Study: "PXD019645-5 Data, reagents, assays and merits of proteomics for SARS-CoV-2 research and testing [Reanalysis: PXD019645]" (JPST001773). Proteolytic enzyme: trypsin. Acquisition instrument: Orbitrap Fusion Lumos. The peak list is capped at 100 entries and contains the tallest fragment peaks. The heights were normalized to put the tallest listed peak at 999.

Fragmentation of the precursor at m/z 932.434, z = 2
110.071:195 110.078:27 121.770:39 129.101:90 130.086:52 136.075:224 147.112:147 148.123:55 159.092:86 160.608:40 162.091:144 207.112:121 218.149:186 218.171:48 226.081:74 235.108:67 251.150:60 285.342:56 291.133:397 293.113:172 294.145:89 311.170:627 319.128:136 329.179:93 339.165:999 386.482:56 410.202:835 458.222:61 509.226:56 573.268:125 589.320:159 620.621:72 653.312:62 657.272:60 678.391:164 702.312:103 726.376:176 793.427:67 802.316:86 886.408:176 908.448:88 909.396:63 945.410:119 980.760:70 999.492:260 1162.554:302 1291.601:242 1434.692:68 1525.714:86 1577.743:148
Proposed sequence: [Gln->pyro-Glu]-QNIAYEYLC[Carbamidomethyl]HLEEAK - 99%
Chemical formula: C83H122N20O27S; Theoretical neutral mass: 1862.8509 Da; Explained intensity: 71%; Backbone bonds with an ion: 11 of 14; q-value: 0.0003; Residues the ladder does not order: Q1-N2, L11-E13
Fragment ions:
* 110.071 = imm H
* 129.101 = y1-H2O
* 130.086 = y1-NH3
* 136.075 = imm Y
* 147.112 = y1
* 207.112 = AY-CO internal
* 218.149 = y2
* 226.081 = b2
* 235.108 = AY internal
* 251.150 = HL internal
* 293.113 = YE internal
* 311.170 = a3
* 329.179 = y3-H2O
* 339.165 = b3
* 410.202 = b4
* 458.222 = y4-H2O
* 573.268 = b5
* 589.320 = y5
* 702.312 = b6
* 726.376 = y6
* 886.408 = y7
* 999.492 = y8
* 1162.554 = y9
* 1291.601 = y10
* 1525.714 = y12